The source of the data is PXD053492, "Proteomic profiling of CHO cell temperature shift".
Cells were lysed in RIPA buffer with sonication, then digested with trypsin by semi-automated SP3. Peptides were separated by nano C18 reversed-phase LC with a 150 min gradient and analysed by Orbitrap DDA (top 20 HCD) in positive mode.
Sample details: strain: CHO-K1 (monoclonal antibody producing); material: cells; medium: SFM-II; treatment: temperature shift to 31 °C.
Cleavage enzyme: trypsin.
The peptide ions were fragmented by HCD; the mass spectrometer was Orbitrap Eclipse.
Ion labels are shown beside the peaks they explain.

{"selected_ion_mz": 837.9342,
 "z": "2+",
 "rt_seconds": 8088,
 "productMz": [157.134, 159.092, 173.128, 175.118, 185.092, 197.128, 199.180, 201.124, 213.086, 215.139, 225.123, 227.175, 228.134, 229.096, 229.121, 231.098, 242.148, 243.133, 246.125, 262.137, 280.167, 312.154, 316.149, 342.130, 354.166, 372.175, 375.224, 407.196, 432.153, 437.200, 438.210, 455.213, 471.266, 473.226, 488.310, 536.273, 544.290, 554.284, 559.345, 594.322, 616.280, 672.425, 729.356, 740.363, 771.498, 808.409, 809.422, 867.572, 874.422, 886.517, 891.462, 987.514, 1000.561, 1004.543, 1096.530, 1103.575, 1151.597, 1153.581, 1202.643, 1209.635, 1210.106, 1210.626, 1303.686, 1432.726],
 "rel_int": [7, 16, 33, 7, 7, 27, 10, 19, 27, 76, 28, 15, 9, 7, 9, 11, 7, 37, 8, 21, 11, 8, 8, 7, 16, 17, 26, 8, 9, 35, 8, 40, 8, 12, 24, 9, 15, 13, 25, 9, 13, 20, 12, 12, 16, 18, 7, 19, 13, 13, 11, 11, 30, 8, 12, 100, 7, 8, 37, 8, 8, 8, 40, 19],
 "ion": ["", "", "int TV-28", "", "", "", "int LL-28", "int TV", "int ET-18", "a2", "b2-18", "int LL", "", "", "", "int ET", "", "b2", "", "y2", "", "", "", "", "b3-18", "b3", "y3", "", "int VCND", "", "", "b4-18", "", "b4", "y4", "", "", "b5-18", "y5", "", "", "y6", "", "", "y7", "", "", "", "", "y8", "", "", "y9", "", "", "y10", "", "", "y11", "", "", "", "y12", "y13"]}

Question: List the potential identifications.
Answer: ELETVCNDVLALLDK
Confidence in the match: 99%
Next best: -

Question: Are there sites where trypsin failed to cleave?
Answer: No, none.

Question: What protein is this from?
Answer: 14-3-3 protein eta isoform X2 (Ywhah, A0A3L7INR8), residues 92 to 106 (not unique: other genes encoding it, 1).

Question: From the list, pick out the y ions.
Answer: y2, y3, y4, y5, y6, y7, y8, y9, y10, y11, y12 and y13.